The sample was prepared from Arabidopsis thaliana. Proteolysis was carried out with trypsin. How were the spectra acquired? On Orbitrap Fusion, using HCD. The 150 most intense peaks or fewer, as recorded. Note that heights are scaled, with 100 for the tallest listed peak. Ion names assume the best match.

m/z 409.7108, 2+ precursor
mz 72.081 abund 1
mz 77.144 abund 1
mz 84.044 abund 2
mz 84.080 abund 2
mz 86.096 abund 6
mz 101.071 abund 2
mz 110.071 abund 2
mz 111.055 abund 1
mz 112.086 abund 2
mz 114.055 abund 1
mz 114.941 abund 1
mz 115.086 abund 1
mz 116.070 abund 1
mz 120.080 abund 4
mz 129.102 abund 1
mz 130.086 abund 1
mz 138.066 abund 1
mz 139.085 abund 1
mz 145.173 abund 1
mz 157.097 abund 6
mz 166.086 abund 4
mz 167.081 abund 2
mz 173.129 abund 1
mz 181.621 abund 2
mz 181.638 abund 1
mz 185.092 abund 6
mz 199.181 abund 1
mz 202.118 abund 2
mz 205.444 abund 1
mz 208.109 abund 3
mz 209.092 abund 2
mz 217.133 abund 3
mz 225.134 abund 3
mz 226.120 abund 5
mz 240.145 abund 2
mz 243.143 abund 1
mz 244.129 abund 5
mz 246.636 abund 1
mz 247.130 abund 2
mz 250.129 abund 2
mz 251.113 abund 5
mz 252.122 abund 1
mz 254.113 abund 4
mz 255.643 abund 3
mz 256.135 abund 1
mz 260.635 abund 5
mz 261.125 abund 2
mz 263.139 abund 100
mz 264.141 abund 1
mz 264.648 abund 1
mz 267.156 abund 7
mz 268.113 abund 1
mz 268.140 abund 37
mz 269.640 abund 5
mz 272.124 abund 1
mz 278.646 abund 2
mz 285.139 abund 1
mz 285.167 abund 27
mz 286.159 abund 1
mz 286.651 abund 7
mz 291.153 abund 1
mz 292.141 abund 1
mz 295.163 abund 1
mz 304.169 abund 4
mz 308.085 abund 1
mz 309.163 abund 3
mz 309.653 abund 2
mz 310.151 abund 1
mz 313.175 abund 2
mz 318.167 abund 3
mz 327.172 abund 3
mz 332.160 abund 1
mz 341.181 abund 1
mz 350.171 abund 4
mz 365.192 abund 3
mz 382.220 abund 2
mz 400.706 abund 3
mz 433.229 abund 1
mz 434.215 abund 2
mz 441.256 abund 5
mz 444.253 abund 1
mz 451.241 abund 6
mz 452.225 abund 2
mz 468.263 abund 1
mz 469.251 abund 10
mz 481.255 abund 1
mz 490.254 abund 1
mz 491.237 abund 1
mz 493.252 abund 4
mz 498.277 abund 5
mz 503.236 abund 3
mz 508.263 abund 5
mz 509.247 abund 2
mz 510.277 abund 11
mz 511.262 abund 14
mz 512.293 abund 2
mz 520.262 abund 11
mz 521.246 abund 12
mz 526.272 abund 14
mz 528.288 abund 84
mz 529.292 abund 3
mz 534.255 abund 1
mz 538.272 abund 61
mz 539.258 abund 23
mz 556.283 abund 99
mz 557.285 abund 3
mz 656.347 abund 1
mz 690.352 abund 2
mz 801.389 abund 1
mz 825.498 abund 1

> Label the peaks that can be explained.
84.044 [imm Q-NH3]; 101.071 [a1]; 112.086 [imm R-NH3]; 120.080 [imm F]; 157.097 [internal-PS-CO]; 166.086 [y1]; 167.081 [internal-PS-H2O]; 185.092 [internal-PS]; 254.113 [internal-PSS-H2O]; 263.139 [y2]; 264.141 [y2 13C]; 267.156 [b2-H2O]; 268.140 [b2-NH3]; 269.640 [b5-H2O 2+]; 272.124 [internal-PSS]; 278.646 [b5 2+]; 285.167 [b2]; 318.167 [b6-H2O 2+]; 327.172 [b6 2+]; 332.160 [y3-H2O]; 350.171 [y3]; 365.192 [b3-NH3]; 382.220 [b3]; 400.706 [precursor-H2O 2+]; 441.256 [a4]; 451.241 [b4-H2O]; 452.225 [b4-NH3]; 469.251 [b4]; 528.288 [a5]; 529.292 [a5 13C]; 534.255 [y5]; 538.272 [b5-H2O]; 539.258 [b5-NH3]; 556.283 [b5]; 557.285 [b5 13C]; 690.352 [y6]

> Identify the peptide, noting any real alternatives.
QRPSSPF
P(correct): 99%